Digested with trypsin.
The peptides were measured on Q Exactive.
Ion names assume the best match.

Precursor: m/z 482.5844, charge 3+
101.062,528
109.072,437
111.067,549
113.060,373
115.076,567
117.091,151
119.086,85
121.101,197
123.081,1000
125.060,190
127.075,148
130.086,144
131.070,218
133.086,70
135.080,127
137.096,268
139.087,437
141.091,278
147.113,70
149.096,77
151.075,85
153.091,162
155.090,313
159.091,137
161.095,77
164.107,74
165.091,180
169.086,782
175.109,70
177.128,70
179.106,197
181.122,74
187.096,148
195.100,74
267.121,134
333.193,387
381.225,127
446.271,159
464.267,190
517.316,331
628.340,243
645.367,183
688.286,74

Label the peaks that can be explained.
{"147.113": "y1", "333.193": "y2", "446.271": "y3", "517.316": "y4", "645.367": "y5", "688.286": "b6", "130.086": "y1-NH3", "628.340": "y5-NH3", "175.109": "a2", "159.091": "immonium W"}

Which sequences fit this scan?
TTNQENIQAIWK
Probability: 99%
Lower-ranked matches: none

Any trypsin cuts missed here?
No, none.

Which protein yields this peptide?
Vitellogenin B1 (vtg b1, Q7SZF6), residues 342 to 353; the same sequence is also encoded elsewhere (other genes: 1).